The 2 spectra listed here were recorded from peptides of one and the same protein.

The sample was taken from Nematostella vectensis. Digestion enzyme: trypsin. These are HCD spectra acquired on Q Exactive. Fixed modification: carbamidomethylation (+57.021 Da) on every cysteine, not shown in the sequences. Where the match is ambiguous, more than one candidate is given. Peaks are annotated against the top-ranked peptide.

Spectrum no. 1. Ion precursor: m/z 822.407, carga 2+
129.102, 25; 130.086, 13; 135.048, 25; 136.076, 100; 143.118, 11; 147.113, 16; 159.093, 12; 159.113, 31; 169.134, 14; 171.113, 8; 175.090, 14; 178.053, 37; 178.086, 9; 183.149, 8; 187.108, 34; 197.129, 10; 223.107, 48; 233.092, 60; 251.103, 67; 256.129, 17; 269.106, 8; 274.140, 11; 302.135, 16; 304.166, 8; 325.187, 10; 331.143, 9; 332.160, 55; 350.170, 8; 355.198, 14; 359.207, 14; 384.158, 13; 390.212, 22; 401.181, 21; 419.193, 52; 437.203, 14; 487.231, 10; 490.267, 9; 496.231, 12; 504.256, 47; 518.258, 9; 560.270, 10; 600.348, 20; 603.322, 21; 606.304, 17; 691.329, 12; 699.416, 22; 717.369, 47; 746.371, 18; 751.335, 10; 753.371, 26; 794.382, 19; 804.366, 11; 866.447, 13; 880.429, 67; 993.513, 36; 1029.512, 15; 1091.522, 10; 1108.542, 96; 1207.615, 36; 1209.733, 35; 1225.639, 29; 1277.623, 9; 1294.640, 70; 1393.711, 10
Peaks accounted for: {"129.102": "y1-H2O", "130.086": "y1-NH3", "136.076": "Imm-Y", "147.113": "y1", "159.093": "Imm-W", "159.113": "internal-SV-CO", "187.108": "internal-SV", "223.107": "a2", "233.092": "b2-H2O", "251.103": "b2", "256.129": "internal-SVS-H2O", "274.140": "internal-SVS", "302.135": "internal-SVD", "332.160": "b3-H2O", "350.170": "b3", "390.212": "y3", "419.193": "b4-H2O", "437.203": "b4", "487.231": "y4-NH3", "490.267": "internal-LYNV", "504.256": "y4", "518.258": "b5-H2O", "603.322": "y5", "717.369": "y6", "746.371": "b7-H2O", "880.429": "y7", "993.513": "y8", "1091.522": "y9-NH3", "1108.542": "y9", "1207.615": "y10", "1277.623": "y11-NH3", "1294.640": "y11", "1393.711": "y12"}
Hits:
- YSVSVDLYNVNGWK, probability 99%

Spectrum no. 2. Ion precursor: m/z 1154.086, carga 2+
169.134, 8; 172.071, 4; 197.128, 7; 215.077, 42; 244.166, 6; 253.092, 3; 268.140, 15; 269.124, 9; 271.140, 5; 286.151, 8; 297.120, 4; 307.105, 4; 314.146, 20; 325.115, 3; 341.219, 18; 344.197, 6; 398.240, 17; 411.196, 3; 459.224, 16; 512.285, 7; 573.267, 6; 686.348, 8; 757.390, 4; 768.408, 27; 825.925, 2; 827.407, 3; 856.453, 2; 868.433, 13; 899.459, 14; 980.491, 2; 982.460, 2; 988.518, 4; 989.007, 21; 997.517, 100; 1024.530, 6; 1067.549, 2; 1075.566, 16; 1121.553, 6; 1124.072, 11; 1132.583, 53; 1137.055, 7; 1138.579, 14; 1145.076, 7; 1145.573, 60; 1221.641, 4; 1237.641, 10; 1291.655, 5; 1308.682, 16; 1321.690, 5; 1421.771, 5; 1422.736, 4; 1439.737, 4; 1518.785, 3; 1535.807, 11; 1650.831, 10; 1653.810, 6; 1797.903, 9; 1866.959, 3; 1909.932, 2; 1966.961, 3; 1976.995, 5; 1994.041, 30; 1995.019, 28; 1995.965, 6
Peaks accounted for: {"169.134": "internal-VP-CO", "172.071": "internal-NG", "197.128": "internal-VP", "215.077": "b2", "244.166": "y2", "269.124": "internal-NGP", "271.140": "internal-VNG", "286.151": "a3", "297.120": "b3-NH3", "314.146": "b3", "341.219": "y3", "344.197": "internal-PVF", "398.240": "y4", "411.196": "b4", "459.224": "internal-PVFD", "512.285": "y5", "573.267": "internal-PVFDN", "686.348": "internal-PVFDNL", "768.408": "y14++", "825.925": "y15++", "868.433": "y8", "899.459": "y16++", "982.460": "b9-NH3", "988.518": "y18-H2O++", "989.007": "y18-NH3++", "997.517": "y18++", "1024.530": "y9", "1075.566": "y20++", "1121.553": "y10-NH3", "1138.579": "y10", "1145.076": "precursor-H2O++", "1145.573": "precursor-NH3++", "1237.641": "y11", "1291.655": "y12-NH3", "1308.682": "y12", "1421.771": "y13", "1439.737": "b13", "1518.785": "b14-H2O", "1535.807": "y14", "1650.831": "y15", "1797.903": "y16", "1909.932": "b17", "1966.961": "b18", "1976.995": "y18-NH3", "1994.041": "y18"}
Hits:
- (carb)-NGVPVFDNLAVNRPCVNGPPK, probability 85%

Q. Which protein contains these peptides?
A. 3-keto-disaccharide hydrolase domain-containing protein (NEMVEDRAFT_v1g246689, A7SQ30).

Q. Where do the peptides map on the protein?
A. YSVSVDLYNVNGWK (433-446), NGVPVFDNLAVNRPCVNGPPK (486-506).

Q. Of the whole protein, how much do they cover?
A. 5% of the sequence (35 out of 748 residues).